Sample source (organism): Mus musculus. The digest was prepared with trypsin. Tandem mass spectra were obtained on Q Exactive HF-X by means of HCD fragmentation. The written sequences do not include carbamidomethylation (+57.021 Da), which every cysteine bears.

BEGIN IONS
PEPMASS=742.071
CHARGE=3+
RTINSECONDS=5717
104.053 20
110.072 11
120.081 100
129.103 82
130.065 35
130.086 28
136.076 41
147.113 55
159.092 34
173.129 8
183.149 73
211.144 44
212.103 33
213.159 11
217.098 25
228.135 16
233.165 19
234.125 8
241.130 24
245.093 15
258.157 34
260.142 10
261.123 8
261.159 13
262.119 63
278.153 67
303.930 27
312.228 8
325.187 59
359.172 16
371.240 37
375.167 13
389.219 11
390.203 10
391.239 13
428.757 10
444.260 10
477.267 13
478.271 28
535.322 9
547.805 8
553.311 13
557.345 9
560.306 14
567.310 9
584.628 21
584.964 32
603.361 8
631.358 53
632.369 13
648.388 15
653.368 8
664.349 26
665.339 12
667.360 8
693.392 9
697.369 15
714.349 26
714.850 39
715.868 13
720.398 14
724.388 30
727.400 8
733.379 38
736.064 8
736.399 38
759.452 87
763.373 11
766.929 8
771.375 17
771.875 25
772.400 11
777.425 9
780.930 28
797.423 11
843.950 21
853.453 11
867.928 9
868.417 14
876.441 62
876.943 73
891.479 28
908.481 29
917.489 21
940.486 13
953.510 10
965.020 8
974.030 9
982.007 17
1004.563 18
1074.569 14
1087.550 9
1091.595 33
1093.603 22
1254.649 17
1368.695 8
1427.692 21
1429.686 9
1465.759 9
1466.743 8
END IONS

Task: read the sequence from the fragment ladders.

The 3+ precursor ion, m/z 742.071, has neutral mass 2223.191 Da.

y-ion series, C-terminus onward, starting at 19.018 (water plus a proton):
y1 147.113: +128.095 = K
y2 278.153: +131.040 = M
y3 391.239: +113.086 = L/I
y4 478.271: +87.032 = S
y5 664.349: +186.078 = W
y6 777.425: +113.076 = L/I
y7 891.479: +114.054 = N
y8 1004.563: +113.084 = L/I
y9 1091.595: +87.032 = S
y10 1254.649: +163.054 = Y
y11 1368.695: +114.046 = N
y12 1465.759: +97.064 = P
MH+ - last y ion: 758.44 = residues not identified by this step

b-ion series, N-terminus onward, starting at 1.007 (a proton):
b2 258.157: +257.150 = a mass that would fit E + K, or R + T
b3 371.240: +113.083 = L/I
b5 631.358: +260.118 = a mass that would fit L/I + M(+15.99), or P + Y
b6 759.452: +128.094 = K

Sequence with mass gaps: <gap 257.150>L<gap 260.118>KPNYSLNLWSLMK. Read L as L or I.

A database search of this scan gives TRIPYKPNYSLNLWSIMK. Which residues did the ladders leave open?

Gap 257.150 -> TR (257.149)
Gap 260.118 -> PY (260.116)
The peptide's calculated mass is 2223.187 Da.

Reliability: 99%
Peaks accounted for: b6 759.452 | y1-H2O 129.103 | IP-CO internal 183.149 | y2 278.153 | y1 147.113 | b5 631.358 | IP internal 211.144 | imm. Y 136.076 | precursor-NH3+++ 736.399 | y12++ 733.379 | b3 371.240 | imm. W 159.092 | b2 258.157 | y9 1091.595 | PN internal 212.103 | b12++ 724.388 | b15-H2O++ 908.481 | b13++ 780.930 | y7 891.479 | y1-NH3 130.086 | y4 478.271 | y5 664.349 | b2-NH3 241.130 | b15++ 917.489 | imm. M 104.053 | y8 1004.563 | y10 1254.649 | LN internal 228.135 | y9-NH3 1074.569 | b8-NH3++ 477.267 | y3 391.239 | b12-NH3++ 715.868 | PNY internal 375.167 | y6++ 389.219 | PYKPNY internal 763.373 | y13++ 797.423 | b8-NH3 953.510 | y2-H2O 260.142 | b7++ 428.757 | b9++ 567.310 | y12 1465.759 | y6 777.425 | b16++ 974.030 | precursor-H2O+++ 736.064 | y11 1368.695 | b11++ 667.360 | y2-NH3 261.123 | b16-H2O++ 965.020 | a5 603.361